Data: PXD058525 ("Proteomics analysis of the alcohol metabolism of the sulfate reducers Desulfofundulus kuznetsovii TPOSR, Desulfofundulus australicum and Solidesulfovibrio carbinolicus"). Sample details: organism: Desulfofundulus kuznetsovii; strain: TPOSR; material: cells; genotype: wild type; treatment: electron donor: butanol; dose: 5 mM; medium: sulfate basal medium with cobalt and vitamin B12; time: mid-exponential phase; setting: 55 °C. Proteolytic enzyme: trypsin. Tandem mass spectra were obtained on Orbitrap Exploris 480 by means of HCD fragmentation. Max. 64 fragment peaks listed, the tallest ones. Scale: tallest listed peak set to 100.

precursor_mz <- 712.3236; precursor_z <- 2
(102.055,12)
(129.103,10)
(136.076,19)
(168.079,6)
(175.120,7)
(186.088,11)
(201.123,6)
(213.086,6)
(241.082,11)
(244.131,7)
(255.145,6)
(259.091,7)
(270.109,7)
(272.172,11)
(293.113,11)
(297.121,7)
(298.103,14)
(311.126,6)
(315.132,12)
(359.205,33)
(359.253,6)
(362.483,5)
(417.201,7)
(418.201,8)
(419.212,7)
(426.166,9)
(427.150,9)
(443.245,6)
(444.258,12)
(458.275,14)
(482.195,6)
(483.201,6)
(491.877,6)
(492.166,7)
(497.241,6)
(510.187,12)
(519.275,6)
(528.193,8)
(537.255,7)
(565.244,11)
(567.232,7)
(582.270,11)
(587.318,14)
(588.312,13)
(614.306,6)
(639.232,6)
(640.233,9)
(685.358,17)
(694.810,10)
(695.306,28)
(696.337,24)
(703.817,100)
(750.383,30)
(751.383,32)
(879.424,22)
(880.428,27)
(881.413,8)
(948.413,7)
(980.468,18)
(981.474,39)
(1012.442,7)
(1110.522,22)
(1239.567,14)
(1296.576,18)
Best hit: QGEETEYEVSPR
Assignment confidence: 99%
Modified residues: none
Calculated mass: 1422.6263 Da
Mass error: +4.5 ppm
Share of listed intensity explained: 46%
Source protein: S-layer homology domain-containing protein (SAMN02745219_02941, A0A1M6KQ64)
Residues: 389-400
Observed mass: 1422.633 Da
Order not shown by the fragments: Q1-G2
Fragment ions:
(102.055,12) "E immonium"
(129.103,10) "none"
(136.076,19) "Y immonium"
(168.079,6) "b2-H2O"
(175.120,7) "y1"
(186.088,11) "b2"
(201.123,6) "none"
(213.086,6) "none"
(241.082,11) "int(EE-H2O)"
(244.131,7) "none"
(255.145,6) "y2-NH3"
(259.091,7) "int(EE)"
(270.109,7) "none"
(272.172,11) "y2"
(293.113,11) "int(EY)"
(297.121,7) "b3-H2O"
(298.103,14) "b3-NH3"
(311.126,6) "none"
(315.132,12) "b3"
(359.205,33) "y3"
(359.253,6) "none"
(362.483,5) "none"
(417.201,7) "none"
(418.201,8) "none"
(419.212,7) "none"
(426.166,9) "b4-H2O"
(427.150,9) "b4-NH3"
(443.245,6) "none"
(444.258,12) "none"
(458.275,14) "y4"
(482.195,6) "none"
(483.201,6) "none"
(491.877,6) "none"
(492.166,7) "none"
(497.241,6) "none"
(510.187,12) "none"
(519.275,6) "none"
(528.193,8) "b5-NH3"
(537.255,7) "none"
(565.244,11) "none"
(567.232,7) "none"
(582.270,11) "none"
(587.318,14) "y5"
(588.312,13) "none"
(614.306,6) "none"
(639.232,6) "none"
(640.233,9) "none"
(685.358,17) "none"
(694.810,10) "none"
(695.306,28) "none"
(696.337,24) "none"
(703.817,100) "precursor-NH3 2+"
(750.383,30) "y6"
(751.383,32) "none"
(879.424,22) "y7"
(880.428,27) "none"
(881.413,8) "none"
(948.413,7) "none"
(980.468,18) "y8"
(981.474,39) "none"
(1012.442,7) "none"
(1110.522,22) "none"
(1239.567,14) "none"
(1296.576,18) "none"